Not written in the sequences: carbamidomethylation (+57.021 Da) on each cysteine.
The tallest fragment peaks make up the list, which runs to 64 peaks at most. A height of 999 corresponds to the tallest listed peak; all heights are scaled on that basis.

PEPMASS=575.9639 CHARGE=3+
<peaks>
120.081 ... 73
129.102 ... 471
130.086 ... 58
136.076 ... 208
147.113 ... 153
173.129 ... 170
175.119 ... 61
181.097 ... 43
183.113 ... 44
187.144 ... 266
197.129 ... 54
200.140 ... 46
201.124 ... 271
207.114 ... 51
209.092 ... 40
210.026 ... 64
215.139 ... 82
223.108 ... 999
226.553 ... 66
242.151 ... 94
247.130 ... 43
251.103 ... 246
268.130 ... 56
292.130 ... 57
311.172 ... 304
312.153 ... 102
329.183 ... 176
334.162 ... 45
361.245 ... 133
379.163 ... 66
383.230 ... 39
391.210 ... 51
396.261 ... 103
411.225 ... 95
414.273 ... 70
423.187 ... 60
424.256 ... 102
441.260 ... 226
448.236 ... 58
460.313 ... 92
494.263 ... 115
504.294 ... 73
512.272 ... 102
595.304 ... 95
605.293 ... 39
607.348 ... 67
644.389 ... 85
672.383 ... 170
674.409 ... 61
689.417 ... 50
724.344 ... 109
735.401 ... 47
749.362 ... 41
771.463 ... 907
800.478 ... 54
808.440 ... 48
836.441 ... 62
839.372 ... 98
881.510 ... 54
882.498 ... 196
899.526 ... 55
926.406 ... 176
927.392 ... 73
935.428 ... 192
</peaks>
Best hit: SFRIPAKSDEFICR
Match confidence: strong
Next best: n/a
Monoisotopic mass: 1724.8668 Da; Mass error: +1.8 ppm; Intensity explained: 14%; Bond coverage: 9 of 13; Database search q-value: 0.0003; Protein match: Thioredoxin reductase (Ferpe_0870, H9UBU1); Location: 508-521; Species: Fervidobacterium pennivorans
Identified fragments:
<peaks>
120.081 ... 73 (immonium F)
129.102 ... 471 (unknown)
130.086 ... 58 (unknown)
136.076 ... 208 (unknown)
147.113 ... 153 (unknown)
173.129 ... 170 (unknown)
175.119 ... 61 (y1)
181.097 ... 43 (unknown)
183.113 ... 44 (unknown)
187.144 ... 266 (unknown)
197.129 ... 54 (unknown)
200.140 ... 46 (unknown)
201.124 ... 271 (unknown)
207.114 ... 51 (a2)
209.092 ... 40 (unknown)
210.026 ... 64 (unknown)
215.139 ... 82 (unknown)
223.108 ... 999 (unknown)
226.553 ... 66 (unknown)
242.151 ... 94 (unknown)
247.130 ... 43 (unknown)
251.103 ... 246 (unknown)
268.130 ... 56 (unknown)
292.130 ... 57 (unknown)
311.172 ... 304 (unknown)
312.153 ... 102 (unknown)
329.183 ... 176 (unknown)
334.162 ... 45 (unknown)
361.245 ... 133 (unknown)
379.163 ... 66 (unknown)
383.230 ... 39 (unknown)
391.210 ... 51 (b3)
396.261 ... 103 (unknown)
411.225 ... 95 (unknown)
414.273 ... 70 (unknown)
423.187 ... 60 (unknown)
424.256 ... 102 (unknown)
441.260 ... 226 (unknown)
448.236 ... 58 (y3)
460.313 ... 92 (unknown)
494.263 ... 115 (unknown)
504.294 ... 73 (b4)
512.272 ... 102 (unknown)
595.304 ... 95 (y4)
605.293 ... 39 (unknown)
607.348 ... 67 (unknown)
644.389 ... 85 (a6)
672.383 ... 170 (b6)
674.409 ... 61 (unknown)
689.417 ... 50 (unknown)
724.344 ... 109 (y5)
735.401 ... 47 (unknown)
749.362 ... 41 (unknown)
771.463 ... 907 (unknown)
800.478 ... 54 (b7)
808.440 ... 48 (unknown)
836.441 ... 62 (unknown)
839.372 ... 98 (y6)
881.510 ... 54 (unknown)
882.498 ... 196 (unknown)
899.526 ... 55 (unknown)
926.406 ... 176 (y7)
927.392 ... 73 (unknown)
935.428 ... 192 (unknown)
</peaks>

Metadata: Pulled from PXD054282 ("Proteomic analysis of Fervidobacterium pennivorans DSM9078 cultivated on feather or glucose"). In terms of species, the sample is from Fervidobacterium pennivorans DSM 9078. The sample: strain: DSM 9078; genome: CP003260. Digestion: trypsin. Mass spectrometer: Orbitrap Exploris 480.